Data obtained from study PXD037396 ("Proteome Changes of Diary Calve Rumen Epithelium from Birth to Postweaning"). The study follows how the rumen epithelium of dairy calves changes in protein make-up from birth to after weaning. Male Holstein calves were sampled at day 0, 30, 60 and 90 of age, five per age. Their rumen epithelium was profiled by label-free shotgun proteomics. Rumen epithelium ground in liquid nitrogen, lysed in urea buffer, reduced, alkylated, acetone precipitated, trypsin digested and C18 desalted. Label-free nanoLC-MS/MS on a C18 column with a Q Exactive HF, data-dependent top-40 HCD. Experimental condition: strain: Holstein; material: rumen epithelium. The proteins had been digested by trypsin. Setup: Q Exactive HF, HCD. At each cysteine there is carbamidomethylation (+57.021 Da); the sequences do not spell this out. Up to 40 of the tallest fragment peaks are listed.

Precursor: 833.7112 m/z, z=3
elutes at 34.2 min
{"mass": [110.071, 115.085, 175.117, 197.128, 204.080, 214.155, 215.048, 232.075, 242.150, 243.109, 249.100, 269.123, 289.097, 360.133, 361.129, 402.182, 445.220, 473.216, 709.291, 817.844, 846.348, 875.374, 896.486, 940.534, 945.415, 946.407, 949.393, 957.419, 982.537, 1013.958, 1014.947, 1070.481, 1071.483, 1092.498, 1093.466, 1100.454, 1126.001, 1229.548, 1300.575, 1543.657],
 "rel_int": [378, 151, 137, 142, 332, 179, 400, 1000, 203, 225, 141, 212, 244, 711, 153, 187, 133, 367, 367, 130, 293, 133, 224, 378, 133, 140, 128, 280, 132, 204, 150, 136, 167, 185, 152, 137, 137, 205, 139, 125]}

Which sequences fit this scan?
ACQLINQQDQAHFVHHYENF, firm, 99%

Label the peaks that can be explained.
* 709.291 = y5
* 846.348 = y6 +H
* 945.415 = y7 +V
* 1092.498 = y8 +F
* 1229.548 = y9 +H
* 1300.575 = y10 +A
* 1543.657 = y12 +DQ
* 957.419 = y15++ +NQQ
* 1013.958 = y16++ +I
* 232.075 = b2 +AC
* 360.133 = b3 +Q
* 473.216 = b4 +L
* 1071.483 = b9
* 1126.001 = y18-NH3++
* 204.080 = a2
* 445.220 = a4
* 214.155 = internal-QL-CO
* 242.150 = internal-QL
* 243.109 = internal-NQ
* 289.097 = internal-CQ
* 402.182 = internal-CQL
* 110.071 = Imm-H

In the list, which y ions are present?
y5, y6, y7, y8, y9, y10, y12, y15 and y16.

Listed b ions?
b2, b3, b4 and b9.

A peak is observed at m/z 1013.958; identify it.
At m/z 1013.958 the ion is y16++, which denotes the last 16 residues (INQQDQAHFVHHYENF), charge 2+.